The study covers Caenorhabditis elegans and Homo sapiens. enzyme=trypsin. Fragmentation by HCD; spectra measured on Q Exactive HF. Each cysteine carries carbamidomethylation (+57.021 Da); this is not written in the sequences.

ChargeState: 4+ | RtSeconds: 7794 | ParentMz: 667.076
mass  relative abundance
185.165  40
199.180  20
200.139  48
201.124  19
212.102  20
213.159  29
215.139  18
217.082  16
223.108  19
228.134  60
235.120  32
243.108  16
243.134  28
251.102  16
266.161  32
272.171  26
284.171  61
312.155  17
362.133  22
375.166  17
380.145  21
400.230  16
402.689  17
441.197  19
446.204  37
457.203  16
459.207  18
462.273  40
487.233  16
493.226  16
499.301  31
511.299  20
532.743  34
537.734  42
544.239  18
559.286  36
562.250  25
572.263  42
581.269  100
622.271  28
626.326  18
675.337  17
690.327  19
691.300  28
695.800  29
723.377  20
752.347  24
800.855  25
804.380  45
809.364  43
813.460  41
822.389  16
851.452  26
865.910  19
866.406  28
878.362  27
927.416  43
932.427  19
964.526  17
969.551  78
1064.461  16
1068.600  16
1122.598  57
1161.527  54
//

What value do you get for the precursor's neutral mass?
2664.275 Da [(m/z − 1.00728) × 4].

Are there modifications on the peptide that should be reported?
Modifications to report: none.

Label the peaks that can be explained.
223.108 a2 | 228.134 int GAV | 251.102 b2 | 266.161 y2-18 | 284.171 y2 | 362.133 b3-18 | 380.145 b3 | 457.203 int NIND | 459.207 int SELE | 493.226 b4 | 511.299 y5 | 532.743 y10^2 | 572.263 y11-18^2 | 581.269 y11^2 | 622.271 b5 | 626.326 y6 | 695.800 y13^2 | 752.347 y14^2 | 800.855 y15-17^2 | 804.380 b7-18 | 809.364 y15^2 | 822.389 b7 | 865.910 y16^2 | 866.406 y16^2 iso1 | 927.416 y9 | 1161.527 y11

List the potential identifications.
1. YSELELSILNINDPHGEDDGAVHK (99%)
Further peaks fit a co-eluting peptide: VLGTIQNFPAFK, charge 2, m/z 667.88; its peaks: 213.159 b2 | 462.273 y4 | 723.377 y6 | 964.526 y8 | 1122.598 y10